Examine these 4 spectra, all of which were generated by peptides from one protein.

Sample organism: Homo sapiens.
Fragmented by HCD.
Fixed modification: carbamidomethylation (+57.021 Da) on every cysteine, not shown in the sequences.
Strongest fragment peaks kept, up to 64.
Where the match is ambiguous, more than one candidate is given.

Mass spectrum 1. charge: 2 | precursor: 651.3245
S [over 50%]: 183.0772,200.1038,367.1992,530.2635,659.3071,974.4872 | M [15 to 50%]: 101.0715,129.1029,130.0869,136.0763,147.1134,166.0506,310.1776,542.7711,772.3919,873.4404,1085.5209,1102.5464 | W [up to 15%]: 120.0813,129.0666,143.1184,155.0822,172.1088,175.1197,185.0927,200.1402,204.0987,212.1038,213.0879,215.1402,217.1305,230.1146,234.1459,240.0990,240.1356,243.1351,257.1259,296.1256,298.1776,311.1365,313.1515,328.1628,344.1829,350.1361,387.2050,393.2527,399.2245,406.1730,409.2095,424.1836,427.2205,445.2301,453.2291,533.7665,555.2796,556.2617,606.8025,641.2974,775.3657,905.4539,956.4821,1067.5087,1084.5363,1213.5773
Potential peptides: {"AQQTTLEYGYK": 0.99}
Labelled peaks:
  101.0715 immonium Q
  129.1029 y(1)-18
  130.0869 y(1)-17
  136.0763 immonium Y
  147.1134 y(1)
  172.1088 a(2)
  183.0772 b(2)-17
  200.1038 b(2)
  212.1038 internal QT-18
  215.1402 internal TL
  230.1146 internal QT
  243.1351 internal LE
  257.1259 internal QQ
  310.1776 y(2)
  311.1365 b(3)-17
  328.1628 b(3)
  344.1829 internal TLE
  350.1361 internal EYG
  367.1992 y(3)
  445.2301 internal TTLE
  530.2635 b(5)
  542.7711 y(9)-18(2+)
  606.8025 y(10)-18(2+)
  641.2974 y(5)-18
  659.3071 y(5)
  772.3919 b(7)
  873.4404 y(7)
  956.4821 y(8)-18
  974.4872 y(8)
  1084.5363 y(9)-18
  1085.5209 y(9)-17
  1102.5464 y(9)
  1213.5773 y(10)-17

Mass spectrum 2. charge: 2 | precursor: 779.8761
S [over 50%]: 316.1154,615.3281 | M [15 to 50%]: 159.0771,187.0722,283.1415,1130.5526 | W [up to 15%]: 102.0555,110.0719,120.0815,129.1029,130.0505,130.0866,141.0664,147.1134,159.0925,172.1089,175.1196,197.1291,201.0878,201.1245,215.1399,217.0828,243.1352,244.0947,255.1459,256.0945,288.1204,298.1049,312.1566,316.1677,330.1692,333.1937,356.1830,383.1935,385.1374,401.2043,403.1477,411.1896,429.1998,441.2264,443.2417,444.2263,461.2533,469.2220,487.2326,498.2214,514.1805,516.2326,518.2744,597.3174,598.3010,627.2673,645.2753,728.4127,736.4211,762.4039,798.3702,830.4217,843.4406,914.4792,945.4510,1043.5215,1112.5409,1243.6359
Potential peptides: {"DAEISEADIPGQWK": 0.99}
Labelled peaks:
  102.0555 immonium E
  129.1029 y(1)-18
  130.0866 y(1)-17
  147.1134 y(1)
  159.0771 a(2)
  159.0925 immonium W
  187.0722 b(2)
  201.0878 internal AE
  201.1245 internal IS
  215.1399 internal EI-28
  217.0828 internal SE
  243.1352 internal EI
  283.1415 internal PGQ
  288.1204 a(3)
  298.1049 b(3)-18
  312.1566 internal EIS-18
  316.1154 b(3)
  316.1677 y(2)-17
  330.1692 internal EIS
  333.1937 y(2)
  383.1935 internal DIPG
  401.2043 a(4)
  403.1477 internal SEAD
  411.1896 b(4)-18
  429.1998 b(4)
  443.2417 y(3)-18
  444.2263 y(3)-17
  461.2533 y(3)
  469.2220 internal PGQW
  498.2214 b(5)-18
  516.2326 b(5)
  518.2744 y(4)
  598.3010 y(5)-17
  615.3281 y(5)
  627.2673 b(6)-18
  645.2753 b(6)
  728.4127 y(6)
  843.4406 y(7)
  914.4792 y(8)
  1043.5215 y(9)
  1112.5409 y(10)-18
  1130.5526 y(10)
  1243.6359 y(11)

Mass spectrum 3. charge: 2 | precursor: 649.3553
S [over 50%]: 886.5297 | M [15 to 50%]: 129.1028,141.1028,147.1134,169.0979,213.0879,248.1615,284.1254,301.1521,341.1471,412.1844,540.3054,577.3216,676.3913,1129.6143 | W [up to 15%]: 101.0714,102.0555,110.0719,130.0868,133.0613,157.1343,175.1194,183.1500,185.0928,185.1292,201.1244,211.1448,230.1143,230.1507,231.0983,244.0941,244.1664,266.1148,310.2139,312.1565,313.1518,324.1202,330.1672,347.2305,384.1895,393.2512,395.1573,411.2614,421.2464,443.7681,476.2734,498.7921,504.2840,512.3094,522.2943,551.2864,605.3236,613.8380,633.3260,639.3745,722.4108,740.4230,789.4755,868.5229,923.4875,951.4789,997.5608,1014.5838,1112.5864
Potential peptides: {"APDQPIVTEVTK": 0.99}
Labelled peaks:
  101.0714 immonium Q
  102.0555 immonium E
  129.1028 y(1)-18
  130.0868 y(1)-17
  141.1028 a(2)
  147.1134 y(1)
  169.0979 b(2)
  183.1500 internal PI-28
  185.0928 internal PD-28
  201.1244 internal VT
  211.1448 internal PI
  213.0879 internal PD
  230.1507 y(2)-18
  231.0983 internal TE
  244.0941 internal DQ
  248.1615 y(2)
  266.1148 b(3)-18
  284.1254 b(3)
  310.2139 internal PIV
  312.1565 internal VTE-18
  330.1672 internal VTE
  341.1471 internal PDQ
  347.2305 y(3)
  384.1895 a(4)
  395.1573 b(4)-17
  411.2614 internal PIVT
  412.1844 b(4)
  443.7681 y(8)(2+)
  476.2734 y(4)
  498.7921 y(9)-18(2+)
  540.3054 internal PIVTE
  551.2864 internal PDQPI
  577.3216 y(5)
  605.3236 y(11)-17(2+)
  613.8380 y(11)(2+)
  639.3745 internal PIVTEV
  676.3913 y(6)
  789.4755 y(7)
  868.5229 y(8)-18
  886.5297 y(8)
  923.4875 a(9)
  951.4789 b(9)
  997.5608 y(9)-17
  1014.5838 y(9)
  1112.5864 y(10)-17
  1129.6143 y(10)

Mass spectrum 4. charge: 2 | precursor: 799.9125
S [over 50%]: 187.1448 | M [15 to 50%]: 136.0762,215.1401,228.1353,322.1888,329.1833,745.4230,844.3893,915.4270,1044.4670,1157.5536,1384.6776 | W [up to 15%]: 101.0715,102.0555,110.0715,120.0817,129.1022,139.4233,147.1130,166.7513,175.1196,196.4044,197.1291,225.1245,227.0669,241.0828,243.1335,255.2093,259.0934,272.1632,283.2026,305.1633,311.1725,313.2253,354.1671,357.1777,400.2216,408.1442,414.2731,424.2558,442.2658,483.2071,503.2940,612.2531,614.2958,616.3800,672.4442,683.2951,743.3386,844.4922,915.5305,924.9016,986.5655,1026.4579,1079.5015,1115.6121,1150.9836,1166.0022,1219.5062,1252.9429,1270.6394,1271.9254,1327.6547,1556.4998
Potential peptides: {"TIGGLLEATEYEFR": 0.99}
Labelled peaks:
  102.0555 immonium E
  120.0817 immonium F
  136.0762 immonium Y
  175.1196 y(1)
  187.1448 a(2)
  197.1291 b(2)-18
  215.1401 b(2)
  225.1245 internal LE-18
  228.1353 internal IGG
  243.1335 internal LE
  272.1632 b(3)
  305.1633 y(2)-17
  311.1725 b(4)-18
  322.1888 y(2)
  329.1833 b(4)
  414.2731 a(5)
  424.2558 b(5)-18
  442.2658 b(5)
  614.2958 y(4)
  743.3386 y(5)
  844.3893 y(6)
  915.4270 y(7)
  1026.4579 y(8)-18
  1044.4670 y(8)
  1157.5536 y(9)
  1270.6394 y(10)
  1327.6547 y(11)
  1384.6776 y(12)

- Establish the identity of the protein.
  Titin (TTN, Q8WZ42).